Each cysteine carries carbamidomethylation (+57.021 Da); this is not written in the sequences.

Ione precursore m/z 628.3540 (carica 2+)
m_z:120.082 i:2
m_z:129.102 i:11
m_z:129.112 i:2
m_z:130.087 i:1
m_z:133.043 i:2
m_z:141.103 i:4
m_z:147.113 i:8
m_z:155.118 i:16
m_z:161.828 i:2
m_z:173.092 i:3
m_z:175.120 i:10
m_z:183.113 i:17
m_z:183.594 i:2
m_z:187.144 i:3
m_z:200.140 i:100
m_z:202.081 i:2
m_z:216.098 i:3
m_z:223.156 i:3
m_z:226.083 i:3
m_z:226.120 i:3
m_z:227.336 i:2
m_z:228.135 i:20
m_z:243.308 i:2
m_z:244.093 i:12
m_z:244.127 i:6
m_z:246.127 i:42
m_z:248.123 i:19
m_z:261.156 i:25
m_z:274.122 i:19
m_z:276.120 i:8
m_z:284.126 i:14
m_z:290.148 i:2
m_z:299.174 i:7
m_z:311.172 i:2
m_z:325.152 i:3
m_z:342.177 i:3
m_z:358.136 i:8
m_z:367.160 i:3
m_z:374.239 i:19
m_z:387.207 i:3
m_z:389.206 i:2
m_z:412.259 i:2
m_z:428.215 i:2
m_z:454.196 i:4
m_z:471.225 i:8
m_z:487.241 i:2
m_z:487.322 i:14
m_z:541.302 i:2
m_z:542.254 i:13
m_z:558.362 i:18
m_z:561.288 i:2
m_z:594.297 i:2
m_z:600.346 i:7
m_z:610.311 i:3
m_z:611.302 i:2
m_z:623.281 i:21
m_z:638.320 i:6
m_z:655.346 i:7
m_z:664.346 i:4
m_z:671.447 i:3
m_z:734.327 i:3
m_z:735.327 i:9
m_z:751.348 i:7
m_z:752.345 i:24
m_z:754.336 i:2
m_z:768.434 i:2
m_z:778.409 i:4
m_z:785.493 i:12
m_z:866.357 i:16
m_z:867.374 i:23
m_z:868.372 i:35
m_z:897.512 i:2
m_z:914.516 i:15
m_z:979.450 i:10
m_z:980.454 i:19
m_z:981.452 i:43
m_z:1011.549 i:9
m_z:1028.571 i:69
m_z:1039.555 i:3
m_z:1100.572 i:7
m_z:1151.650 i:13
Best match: NINENIAIINK
Posterior probability: 99%
Modifications: none
Chemical formula: C54H94N16O18
Calculated monoisotopic mass: 1254.6932 Da
Bonds covered: 9 of 10
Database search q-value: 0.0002
Protein: Centromere-associated protein E-like isoform X1 (LOC113507252, A0A7E5X0I2)
Protein positions: 862-872
Taxon: Trichoplusia ni
Observed mass: 1254.693 Da
Order taken from the database: N1-I2
Explained peaks: {"129.10": "y1-H2O", "130.09": "y1-NH3", "147.11": "y1", "200.14": "a2", "216.10": "int. NE-CO", "226.08": "int. NE-H2O", "228.14": "b2", "244.09": "int. NE", "244.13": "y2-NH3", "261.16": "y2", "299.17": "int. NIA", "325.15": "b3-NH3", "342.18": "b3", "358.14": "int. NEN", "374.24": "y3", "412.26": "int. NIAI", "428.22": "int. ENIA", "454.20": "b4-NH3", "471.23": "b4", "487.32": "y4", "558.36": "y5", "671.45": "y6", "785.49": "y7", "897.51": "y8-NH3", "1011.55": "y9-NH3", "1028.57": "y9"}

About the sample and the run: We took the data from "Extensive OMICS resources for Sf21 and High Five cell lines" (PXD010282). Species in the dataset: Spodoptera frugiperda and Trichoplusia ni. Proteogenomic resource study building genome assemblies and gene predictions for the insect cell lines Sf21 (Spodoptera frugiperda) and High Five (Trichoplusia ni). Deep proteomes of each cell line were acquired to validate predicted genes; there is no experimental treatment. The sample: strain: High Five; material: cells; extract: tryptic peptides, high pH reversed-phase prefractionated; method: MaxQuant Andromeda peak list, HCD FTMS. The digestion used trypsin. Fragments with a clear isotope pattern were recalculated as singly charged ions.